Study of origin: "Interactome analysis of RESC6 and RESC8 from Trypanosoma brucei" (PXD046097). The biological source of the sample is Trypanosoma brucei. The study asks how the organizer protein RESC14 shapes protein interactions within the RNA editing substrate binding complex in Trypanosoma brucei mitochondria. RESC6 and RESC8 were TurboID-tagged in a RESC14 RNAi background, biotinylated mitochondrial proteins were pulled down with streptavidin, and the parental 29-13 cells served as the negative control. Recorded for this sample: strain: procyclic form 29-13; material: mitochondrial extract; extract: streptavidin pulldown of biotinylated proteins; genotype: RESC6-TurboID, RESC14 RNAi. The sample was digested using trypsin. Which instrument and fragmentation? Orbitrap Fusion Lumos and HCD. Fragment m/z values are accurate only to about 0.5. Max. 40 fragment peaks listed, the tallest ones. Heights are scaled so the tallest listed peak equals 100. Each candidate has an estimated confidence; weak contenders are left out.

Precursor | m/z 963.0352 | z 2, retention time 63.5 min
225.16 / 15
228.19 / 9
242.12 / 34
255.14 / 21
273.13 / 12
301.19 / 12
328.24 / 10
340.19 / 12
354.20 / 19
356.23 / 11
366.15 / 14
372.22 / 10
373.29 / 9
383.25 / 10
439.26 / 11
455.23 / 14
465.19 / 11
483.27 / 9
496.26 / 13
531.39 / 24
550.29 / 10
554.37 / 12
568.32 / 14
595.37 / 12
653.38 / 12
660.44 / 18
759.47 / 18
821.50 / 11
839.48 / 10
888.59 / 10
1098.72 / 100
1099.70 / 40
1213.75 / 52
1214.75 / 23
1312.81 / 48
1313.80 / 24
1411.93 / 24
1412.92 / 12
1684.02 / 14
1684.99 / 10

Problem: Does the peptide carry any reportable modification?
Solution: No, none to report.

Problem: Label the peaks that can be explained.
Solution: y5 = 531.39, y6 = 660.44, y7 = 759.47, y8 = 888.59, y10 = 1098.72, y11 = 1213.75, y12 = 1312.81, y13 = 1411.93, y16 = 1684.02, b2 = 242.12, b3 = 356.23, b2-NH3 = 225.16, b5-H2O = 496.26, b6-H2O = 595.37, a3 = 328.24, y10 isotope = 1099.70, y11 isotope = 1214.75, y12 isotope = 1313.80, y13 isotope = 1412.92, y16 isotope = 1684.99

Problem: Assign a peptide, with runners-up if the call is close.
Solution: LQNGTVVDPLEVEGTLIK
Reliability: 99%

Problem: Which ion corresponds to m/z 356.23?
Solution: That peak, m/z 356.23, is b3: the first 3 residues (LQN), charge 1+.